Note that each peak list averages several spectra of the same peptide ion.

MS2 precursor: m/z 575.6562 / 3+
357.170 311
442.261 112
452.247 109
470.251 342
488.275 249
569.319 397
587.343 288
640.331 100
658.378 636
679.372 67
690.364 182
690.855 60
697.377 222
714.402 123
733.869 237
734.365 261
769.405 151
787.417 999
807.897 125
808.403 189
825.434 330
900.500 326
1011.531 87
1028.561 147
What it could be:
1. VEQIVQQLEAVNQVK, probability 99%
Formula: C75H129N21O25
Theoretical neutral mass: 1723.9468 Da
Share of listed intensity explained: 82%
Bond coverage: 9 of 14
Stretches of unproven order: V1-Q3, N12-K15
Interpreted peaks: 357.170 b3, 442.261 a4, 452.247 b4-H2O, 470.251 b4, 488.275 y4, 569.319 b5, 587.343 y5, 658.378 y6, 679.372 b6-H2O, 697.377 b6, 769.405 y7-H2O, 787.417 y7, 808.403 b7-NH3, 825.434 b7, 900.500 y8, 1011.531 y9-NH3, 1028.561 y9

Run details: This one is from Zea mays. Note that fragmentation was by CID.